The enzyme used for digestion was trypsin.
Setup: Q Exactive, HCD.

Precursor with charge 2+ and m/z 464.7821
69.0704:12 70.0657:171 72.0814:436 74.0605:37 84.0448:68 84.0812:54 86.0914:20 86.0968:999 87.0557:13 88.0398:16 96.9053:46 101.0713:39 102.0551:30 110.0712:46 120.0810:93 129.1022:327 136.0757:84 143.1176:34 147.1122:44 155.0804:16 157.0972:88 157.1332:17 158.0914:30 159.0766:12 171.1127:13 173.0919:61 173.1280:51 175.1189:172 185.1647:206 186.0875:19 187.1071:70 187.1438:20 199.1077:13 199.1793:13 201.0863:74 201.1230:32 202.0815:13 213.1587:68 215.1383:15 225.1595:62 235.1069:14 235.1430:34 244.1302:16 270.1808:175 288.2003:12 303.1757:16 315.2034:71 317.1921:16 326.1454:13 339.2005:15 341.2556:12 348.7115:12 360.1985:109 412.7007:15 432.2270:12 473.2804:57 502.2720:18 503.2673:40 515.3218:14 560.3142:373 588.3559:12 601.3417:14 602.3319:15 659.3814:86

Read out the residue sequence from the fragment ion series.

The uncharged mass of the precursor at m/z 464.7821 (2+) is 927.550 Da.

y-ion series, C-terminus onward, starting at 19.018 (water plus a proton):
y1 175.1189: +156.1011 = R
y2 303.1757: +128.0568 = Q
y3 360.1985: +57.0228 = G
y4 473.2804: +113.0819 = L/I
y5 560.3142: +87.0338 = S
y6 659.3814: +99.0672 = V
Mass difference, last y ion to MH+: 269.18 = tentatively L/I + R, order unknown

Take a proton (1.007) as the start and read the b series from the N-terminus:
b ion 157.0972: +156.0899 = tentatively R, or G + V, order unknown
b ion 270.1808: +113.0836 = L/I

Combined: [156.0899 Da]LVSLGQR. These steps give only the mass of each gap. Mass does not tell L from I, so L stands for either.

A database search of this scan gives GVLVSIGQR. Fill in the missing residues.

Gap 156.0899 -> GV (156.090)
The peptide's calculated mass is 927.550 Da.

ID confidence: 99%
Matched peaks: 175.12 y1 | 303.18 y2 | 360.20 y3 | 473.28 y4 | 560.31 y5 | 659.38 y6 | 157.10 b2 | 270.18 b3 | 158.09 y1-17 | 129.10 a2 | 143.12 int(IG-28) | 171.11 int(IG) | 173.13 int(SI-28) | 185.16 int(VL-28) | 186.09 int(GQ) | 187.11 int(VS) | 201.12 int(SI) | 213.16 int(VL) | 72.08 imm V | 84.04 imm Q-17 | 86.10 imm L/I | 101.07 imm Q